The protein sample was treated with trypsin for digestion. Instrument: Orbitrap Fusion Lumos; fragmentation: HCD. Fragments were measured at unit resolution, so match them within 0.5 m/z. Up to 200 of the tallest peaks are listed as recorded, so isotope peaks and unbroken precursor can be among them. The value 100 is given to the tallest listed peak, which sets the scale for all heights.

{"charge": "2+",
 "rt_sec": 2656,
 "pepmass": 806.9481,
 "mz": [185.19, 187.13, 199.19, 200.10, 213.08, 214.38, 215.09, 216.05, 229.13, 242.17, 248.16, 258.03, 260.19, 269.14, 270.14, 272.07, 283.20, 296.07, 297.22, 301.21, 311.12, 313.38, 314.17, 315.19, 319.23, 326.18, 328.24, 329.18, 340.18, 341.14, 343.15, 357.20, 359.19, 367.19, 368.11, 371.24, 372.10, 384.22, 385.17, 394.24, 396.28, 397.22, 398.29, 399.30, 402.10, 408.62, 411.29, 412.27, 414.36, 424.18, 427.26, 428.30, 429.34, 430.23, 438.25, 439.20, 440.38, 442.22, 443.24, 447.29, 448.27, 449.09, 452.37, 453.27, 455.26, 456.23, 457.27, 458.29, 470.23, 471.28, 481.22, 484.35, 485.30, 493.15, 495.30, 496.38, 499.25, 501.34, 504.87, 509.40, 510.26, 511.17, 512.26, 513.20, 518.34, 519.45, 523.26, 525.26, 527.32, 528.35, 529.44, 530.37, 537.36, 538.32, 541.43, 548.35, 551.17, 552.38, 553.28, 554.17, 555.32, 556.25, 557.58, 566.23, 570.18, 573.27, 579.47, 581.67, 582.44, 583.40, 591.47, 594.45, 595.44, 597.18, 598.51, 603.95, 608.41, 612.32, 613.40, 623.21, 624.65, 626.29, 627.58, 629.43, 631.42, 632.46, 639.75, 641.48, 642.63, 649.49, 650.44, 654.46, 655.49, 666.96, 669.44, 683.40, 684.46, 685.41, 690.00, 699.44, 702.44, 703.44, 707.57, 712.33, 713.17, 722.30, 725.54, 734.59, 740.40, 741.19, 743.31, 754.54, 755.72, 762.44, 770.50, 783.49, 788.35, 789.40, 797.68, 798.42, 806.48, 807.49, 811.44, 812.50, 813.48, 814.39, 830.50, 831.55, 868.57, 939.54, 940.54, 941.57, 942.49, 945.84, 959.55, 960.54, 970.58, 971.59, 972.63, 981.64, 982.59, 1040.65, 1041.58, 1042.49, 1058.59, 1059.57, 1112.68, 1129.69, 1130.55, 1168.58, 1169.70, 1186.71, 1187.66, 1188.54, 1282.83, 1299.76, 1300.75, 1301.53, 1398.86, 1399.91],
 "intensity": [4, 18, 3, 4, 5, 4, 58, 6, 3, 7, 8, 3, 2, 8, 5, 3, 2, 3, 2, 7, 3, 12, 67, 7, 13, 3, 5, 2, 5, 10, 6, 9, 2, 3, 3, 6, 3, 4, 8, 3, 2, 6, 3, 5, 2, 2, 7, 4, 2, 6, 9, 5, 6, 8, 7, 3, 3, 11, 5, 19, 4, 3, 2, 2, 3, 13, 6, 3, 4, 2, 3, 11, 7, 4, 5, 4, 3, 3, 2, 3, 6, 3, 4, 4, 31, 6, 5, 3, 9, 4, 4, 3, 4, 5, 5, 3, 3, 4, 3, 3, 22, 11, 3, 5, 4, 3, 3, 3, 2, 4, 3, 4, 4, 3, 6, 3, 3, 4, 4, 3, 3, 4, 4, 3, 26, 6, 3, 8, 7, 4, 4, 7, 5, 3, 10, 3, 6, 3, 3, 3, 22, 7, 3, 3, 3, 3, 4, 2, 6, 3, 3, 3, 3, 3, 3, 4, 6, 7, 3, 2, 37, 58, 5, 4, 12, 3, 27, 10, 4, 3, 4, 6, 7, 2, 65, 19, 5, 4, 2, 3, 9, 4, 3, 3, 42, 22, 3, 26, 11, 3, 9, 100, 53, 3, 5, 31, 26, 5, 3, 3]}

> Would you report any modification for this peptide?
No, none.

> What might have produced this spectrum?
1) DVVLGAVEQALAQATK (confident, 99%)

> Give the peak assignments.
a2: 187.13
b2: 215.09
y2: 248.16
y3-H2O: 301.21
b3: 314.17
y3: 319.23
a4: 399.30
b4: 427.26
y4: 447.29
y4 13C: 448.27
a5: 456.23
b5: 484.35
y5-NH3: 501.34
y5: 518.34
y5 13C: 519.45
a6: 527.32
b6-H2O: 537.36
b6: 555.32
y6: 631.42
y6 13C: 632.46
y13-H2O++: 641.48
b7: 654.46
y7-H2O: 684.46
y7: 702.44
y7 13C: 703.44
b8: 783.49
y8-NH3: 813.48
y8-NH3 13C: 814.39
y8: 830.50
y8 13C: 831.55
y9-H2O: 941.57
y9: 959.55
y9 13C: 960.54
b10: 982.59
y10: 1058.59
y10 13C: 1059.57
y11: 1129.69
y11 13C: 1130.55
y12-NH3: 1169.70
y12: 1186.71
y12 13C: 1187.66
y13: 1299.76
y13 13C: 1300.75
y14: 1398.86
y14 13C: 1399.91

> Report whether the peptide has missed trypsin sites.
No, none.

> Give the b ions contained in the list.
b2, b3, b4, b5, b6, b7, b8 and b10.

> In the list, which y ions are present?
y2, y3, y4, y5, y6, y7, y8, y9, y10, y11, y12, y13 and y14.

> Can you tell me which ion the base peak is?
m/z 1186.71 is assigned as y12, that is, the last 12 residues (GAVEQALAQATK), charge 1+.